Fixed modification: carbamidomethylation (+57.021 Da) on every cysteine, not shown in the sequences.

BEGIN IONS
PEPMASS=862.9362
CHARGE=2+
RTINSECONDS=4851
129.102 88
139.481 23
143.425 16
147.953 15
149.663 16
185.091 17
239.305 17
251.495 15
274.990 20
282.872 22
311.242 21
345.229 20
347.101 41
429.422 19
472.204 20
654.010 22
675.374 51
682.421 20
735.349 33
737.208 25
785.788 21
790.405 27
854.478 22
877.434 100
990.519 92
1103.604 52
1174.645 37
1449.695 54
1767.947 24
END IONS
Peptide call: KFCDALISDAGIATSR [high, 90%]
Chemical formula: C73H121N21O25S
Calculated monoisotopic mass: 1723.8563 Da
Mass error: +0.9 ppm
Cleavages seen: 7 of 15
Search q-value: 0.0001
Organism: Sparus aurata
Peaks accounted for:
* 877.434 = y9
* 990.519 = y10
* 1449.695 = y14
* 1103.604 = y11
* 675.374 = y7
* 347.101 = internal-CDA
* 1174.645 = y12
* 735.349 = b6
* 790.405 = y8

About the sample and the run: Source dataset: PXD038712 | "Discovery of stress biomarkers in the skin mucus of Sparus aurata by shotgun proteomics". Species of origin: Sparus aurata. Conditions of this sample: material: skin mucus; treatment: hypoxia. Enzyme: trypsin. Source instrument: Q Exactive.